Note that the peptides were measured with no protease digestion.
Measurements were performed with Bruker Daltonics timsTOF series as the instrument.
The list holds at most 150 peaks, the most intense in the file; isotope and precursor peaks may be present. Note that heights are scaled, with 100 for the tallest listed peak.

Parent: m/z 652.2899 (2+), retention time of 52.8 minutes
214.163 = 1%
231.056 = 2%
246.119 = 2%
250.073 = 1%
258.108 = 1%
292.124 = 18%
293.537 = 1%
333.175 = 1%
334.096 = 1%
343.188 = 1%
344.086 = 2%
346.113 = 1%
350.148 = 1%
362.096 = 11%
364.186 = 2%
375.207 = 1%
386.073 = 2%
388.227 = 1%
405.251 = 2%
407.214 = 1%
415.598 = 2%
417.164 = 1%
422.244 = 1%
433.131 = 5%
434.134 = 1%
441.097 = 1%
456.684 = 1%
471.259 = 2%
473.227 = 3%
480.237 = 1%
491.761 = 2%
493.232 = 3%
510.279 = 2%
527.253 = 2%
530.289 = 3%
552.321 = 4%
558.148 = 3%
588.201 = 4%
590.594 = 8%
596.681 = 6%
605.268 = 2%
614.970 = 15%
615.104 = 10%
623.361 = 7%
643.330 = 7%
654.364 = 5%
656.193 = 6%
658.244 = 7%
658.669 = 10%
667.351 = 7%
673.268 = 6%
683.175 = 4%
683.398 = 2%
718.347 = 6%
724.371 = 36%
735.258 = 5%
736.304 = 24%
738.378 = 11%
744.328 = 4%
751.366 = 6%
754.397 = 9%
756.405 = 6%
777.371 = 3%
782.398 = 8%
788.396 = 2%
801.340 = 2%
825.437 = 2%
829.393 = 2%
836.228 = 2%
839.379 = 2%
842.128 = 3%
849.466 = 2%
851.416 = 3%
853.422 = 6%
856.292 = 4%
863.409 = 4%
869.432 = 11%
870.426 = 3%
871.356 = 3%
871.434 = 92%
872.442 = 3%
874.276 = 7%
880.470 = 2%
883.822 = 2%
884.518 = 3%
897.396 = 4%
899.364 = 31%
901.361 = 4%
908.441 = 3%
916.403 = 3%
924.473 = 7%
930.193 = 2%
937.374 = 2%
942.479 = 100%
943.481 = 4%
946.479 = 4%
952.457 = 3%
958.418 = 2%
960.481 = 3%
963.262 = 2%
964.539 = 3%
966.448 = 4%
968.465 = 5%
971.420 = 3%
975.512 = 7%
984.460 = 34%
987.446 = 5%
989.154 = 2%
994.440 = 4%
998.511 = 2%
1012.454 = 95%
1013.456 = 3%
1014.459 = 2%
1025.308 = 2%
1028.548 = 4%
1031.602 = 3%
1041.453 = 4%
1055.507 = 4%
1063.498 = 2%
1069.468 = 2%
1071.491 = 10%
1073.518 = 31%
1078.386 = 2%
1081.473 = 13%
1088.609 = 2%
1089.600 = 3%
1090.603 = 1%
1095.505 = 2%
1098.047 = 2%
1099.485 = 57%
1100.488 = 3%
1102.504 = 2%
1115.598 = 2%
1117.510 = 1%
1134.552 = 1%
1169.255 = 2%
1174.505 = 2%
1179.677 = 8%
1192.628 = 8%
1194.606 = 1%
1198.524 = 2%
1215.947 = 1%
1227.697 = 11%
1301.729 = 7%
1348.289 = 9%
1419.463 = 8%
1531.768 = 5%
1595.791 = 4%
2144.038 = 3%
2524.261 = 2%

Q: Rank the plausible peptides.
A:
#1 DDMAFRYLSW, 0.99

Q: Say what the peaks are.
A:
m/z 292.124: y2
m/z 724.371: y5
m/z 871.434: y6
m/z 942.479: y7
m/z 1073.518: y8
m/z 231.056: b2
m/z 362.096: b3
m/z 433.131: b4
m/z 736.304: b6
m/z 899.364: b7
m/z 1012.454: b8
m/z 1099.485: b9
m/z 853.422: y6-H2O
m/z 924.473: y7-H2O
m/z 1055.507: y8-H2O
m/z 344.086: b3-H2O
m/z 994.440: b8-H2O
m/z 1081.473: b9-H2O
m/z 334.096: a3
m/z 984.460: a8
m/z 1071.491: a9
m/z 350.148: int(MAF)
m/z 364.186: int(YLS)
m/z 375.207: int(AFR)
m/z 434.134: b4 M+1
m/z 872.442: y6 M+1
m/z 943.481: y7 M+1
m/z 1013.456: b8 M+1
m/z 1014.459: b8 M+2
m/z 1100.488: b9 M+1

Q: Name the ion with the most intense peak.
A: What appears at m/z 942.479 is y7, namely the last 7 residues (AFRYLSW), charge 1+.

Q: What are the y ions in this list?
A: y2, y5, y6, y7 and y8.